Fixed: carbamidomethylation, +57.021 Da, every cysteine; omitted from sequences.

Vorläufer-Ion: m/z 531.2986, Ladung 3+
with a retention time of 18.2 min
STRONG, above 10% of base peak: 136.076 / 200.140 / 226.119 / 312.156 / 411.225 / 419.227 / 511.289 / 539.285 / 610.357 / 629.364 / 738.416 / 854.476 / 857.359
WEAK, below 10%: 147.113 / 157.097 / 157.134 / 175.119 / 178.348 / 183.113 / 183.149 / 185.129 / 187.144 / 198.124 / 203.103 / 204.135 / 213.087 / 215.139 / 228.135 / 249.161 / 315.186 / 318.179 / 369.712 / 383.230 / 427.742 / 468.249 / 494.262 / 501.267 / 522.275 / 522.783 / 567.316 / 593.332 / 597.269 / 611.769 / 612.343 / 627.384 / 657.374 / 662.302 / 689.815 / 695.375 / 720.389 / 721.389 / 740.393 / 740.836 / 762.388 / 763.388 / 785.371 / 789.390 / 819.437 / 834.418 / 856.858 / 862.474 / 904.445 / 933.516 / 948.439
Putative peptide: AKPDVVQPQPLTNGK (99%)
Chemical formula: C70H118N20O22
Theoretical neutral mass: 1590.8730 Da
Share of listed intensity explained: 68%
Bond coverage: 9 of 14
Measured neutral mass: 1590.874 Da
Residues the ladder does not order: A1-K2, P3-V5, P8-Q9, P10-L11
Peak assignments: 147.11 [y1] | 204.14 [y2] | 318.18 [y3] | 419.23 [y4] | 629.36 [y6] | 315.19 [y6(2+)] | 854.48 [y8] | 427.74 [y8(2+)] | 200.14 [b2] | 511.29 [b5] | 610.36 [b6] | 738.42 [b7] | 369.71 [b7(2+)] | 612.34 [y6-NH3] | 740.39 [y7-NH3] | 183.11 [b2-NH3] | 494.26 [b5-NH3] | 593.33 [b6-NH3] | 721.39 [b7-NH3] | 187.14 [int(LT-CO)] | 198.12 [int(QP-CO)] | 213.09 [int(PD)] | 215.14 [int(LT)] | 226.12 [int(QP)] | 228.14 [int(VQ)] | 312.16 [int(PDV)] | 411.23 [int(PDVV)] | 539.29 [int(PDVVQ)]

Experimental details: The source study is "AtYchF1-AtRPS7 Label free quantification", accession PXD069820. In terms of species, the sample is from Arabidopsis thaliana. The sample was digested using trypsin. Precursors were fragmented using HCD; instrument: Orbitrap Fusion Lumos.